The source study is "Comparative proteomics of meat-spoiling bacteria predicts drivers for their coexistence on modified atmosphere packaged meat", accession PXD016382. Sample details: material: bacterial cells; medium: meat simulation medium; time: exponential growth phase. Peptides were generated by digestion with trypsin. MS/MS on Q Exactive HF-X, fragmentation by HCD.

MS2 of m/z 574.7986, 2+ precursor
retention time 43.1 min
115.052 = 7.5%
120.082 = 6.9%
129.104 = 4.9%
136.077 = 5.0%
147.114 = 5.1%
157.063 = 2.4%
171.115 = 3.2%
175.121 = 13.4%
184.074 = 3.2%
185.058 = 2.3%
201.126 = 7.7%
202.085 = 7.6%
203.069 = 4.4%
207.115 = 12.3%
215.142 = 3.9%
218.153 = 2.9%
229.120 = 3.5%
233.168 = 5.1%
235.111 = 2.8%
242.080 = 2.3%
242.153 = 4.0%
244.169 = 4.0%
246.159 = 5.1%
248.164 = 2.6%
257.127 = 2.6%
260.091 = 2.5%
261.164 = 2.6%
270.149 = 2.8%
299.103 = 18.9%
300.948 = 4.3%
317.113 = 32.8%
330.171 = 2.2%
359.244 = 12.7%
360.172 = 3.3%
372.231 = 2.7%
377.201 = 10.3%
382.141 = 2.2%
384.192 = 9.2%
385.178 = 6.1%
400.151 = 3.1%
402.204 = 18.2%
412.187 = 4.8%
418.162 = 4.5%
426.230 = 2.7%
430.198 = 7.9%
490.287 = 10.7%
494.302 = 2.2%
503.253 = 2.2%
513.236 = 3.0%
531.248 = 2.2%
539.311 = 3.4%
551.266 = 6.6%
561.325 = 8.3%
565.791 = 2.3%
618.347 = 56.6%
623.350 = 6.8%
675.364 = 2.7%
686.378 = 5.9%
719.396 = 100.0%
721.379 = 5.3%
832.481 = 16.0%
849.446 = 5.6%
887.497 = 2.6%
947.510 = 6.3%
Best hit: GGSDITGAIMAR [0.99]
Mods: none
Molecular formula: C46H81N15O17S
Assigned peaks: 719.396 y7; 618.347 y6; 317.113 b4; 299.103 b4-H2O; 402.204 a5; 832.481 y8; 175.121 y1; 490.287 y4; 377.201 y3; 561.325 y5; 430.198 b5; 201.126 internal DI-CO; 202.085 b3; 115.052 b2; 947.510 y9; 246.159 y2; 412.187 b5-H2O; 203.069 internal SD; 242.153 internal GAI; 215.142 internal IT; 229.120 internal DI; 360.172 y3-NH3; 184.074 b3-H2O; 513.236 b6-H2O; 260.091 internal GSD; 185.058 internal SD-H2O; 565.791 p-H2O^2; 242.080 internal GSD-H2O; 330.171 internal DIT; 531.248 b6; 503.253 a6